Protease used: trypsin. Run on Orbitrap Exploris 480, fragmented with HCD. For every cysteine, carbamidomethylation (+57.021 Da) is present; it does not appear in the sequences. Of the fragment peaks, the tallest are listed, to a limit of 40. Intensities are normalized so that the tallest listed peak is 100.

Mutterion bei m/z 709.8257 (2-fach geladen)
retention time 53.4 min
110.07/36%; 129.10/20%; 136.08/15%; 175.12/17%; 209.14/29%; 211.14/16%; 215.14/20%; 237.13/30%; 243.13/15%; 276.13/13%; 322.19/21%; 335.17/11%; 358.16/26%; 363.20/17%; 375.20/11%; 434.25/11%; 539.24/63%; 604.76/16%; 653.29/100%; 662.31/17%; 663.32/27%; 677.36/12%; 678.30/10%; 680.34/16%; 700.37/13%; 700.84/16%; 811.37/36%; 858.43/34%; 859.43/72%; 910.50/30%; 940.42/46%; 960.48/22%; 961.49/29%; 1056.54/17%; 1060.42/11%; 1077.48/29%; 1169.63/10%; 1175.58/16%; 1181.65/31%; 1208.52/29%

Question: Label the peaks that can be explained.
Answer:
m/z 175.12: y1 +R
m/z 322.19: y2 +F
m/z 680.34: y6
m/z 811.37: y7 +M
m/z 940.42: y8 +E
m/z 1077.48: y9 +H
m/z 539.24: y9++
m/z 1208.52: y10 +M
m/z 604.76: y10++
m/z 653.29: y11++ +P
m/z 211.14: b2 +IP
m/z 663.32: y6-NH3
m/z 110.07: imm H

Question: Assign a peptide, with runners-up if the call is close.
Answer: IPMHEMSAAEFR
Assignment confidence: 0.90
Also possible: n/a

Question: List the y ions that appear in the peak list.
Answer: y1, y2, y6, y7, y8, y9, y10 and y11.

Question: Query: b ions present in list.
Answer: b2.

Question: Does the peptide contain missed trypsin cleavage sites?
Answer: It has none.

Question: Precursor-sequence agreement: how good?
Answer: The calculated value is m/z 709.8314, and the resulting error is -8.0 ppm.